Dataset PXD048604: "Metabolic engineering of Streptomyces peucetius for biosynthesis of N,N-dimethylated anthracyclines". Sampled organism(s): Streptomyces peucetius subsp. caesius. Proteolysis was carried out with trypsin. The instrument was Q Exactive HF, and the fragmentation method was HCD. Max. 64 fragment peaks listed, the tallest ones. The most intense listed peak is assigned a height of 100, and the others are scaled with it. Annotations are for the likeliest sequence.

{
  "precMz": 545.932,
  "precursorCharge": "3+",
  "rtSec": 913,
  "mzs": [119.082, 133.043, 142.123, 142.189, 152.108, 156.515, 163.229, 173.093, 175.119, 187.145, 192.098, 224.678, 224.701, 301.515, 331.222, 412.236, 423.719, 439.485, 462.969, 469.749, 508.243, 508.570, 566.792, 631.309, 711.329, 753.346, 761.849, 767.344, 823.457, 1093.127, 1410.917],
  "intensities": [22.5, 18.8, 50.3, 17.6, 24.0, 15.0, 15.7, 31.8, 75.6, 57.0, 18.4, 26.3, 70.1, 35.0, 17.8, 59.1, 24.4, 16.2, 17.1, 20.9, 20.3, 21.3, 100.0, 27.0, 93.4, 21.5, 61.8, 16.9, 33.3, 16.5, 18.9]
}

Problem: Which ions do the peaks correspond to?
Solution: 175.119 is y1 +R | 331.222 is y2 +R | 823.457 is y7 | 412.236 is y7++ | 469.749 is y8++ +D | 566.792 is y10++ +GH | 631.309 is y11++ +E | 711.329 is y12++ +C(cam) | 761.849 is y13++ +T | 753.346 is y13-NH3++ | 187.145 is a2 | 133.043 is imm. C(cam)

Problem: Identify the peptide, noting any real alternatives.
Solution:
1. LTC(cam)EGHDHANAVRR (0.99)

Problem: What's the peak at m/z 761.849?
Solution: The annotation at m/z 761.849 is y13++, which stands for the last 13 residues (TCEGHDHANAVRR), charge 2+.

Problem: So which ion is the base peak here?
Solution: Peak at m/z 566.792, assigned y10++: the last 10 residues (GHDHANAVRR), charge 2+.

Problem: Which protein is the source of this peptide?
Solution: Pyruvate carboxylase (OGH68_01335, A0ABY6HZW2), residues 393 to 406.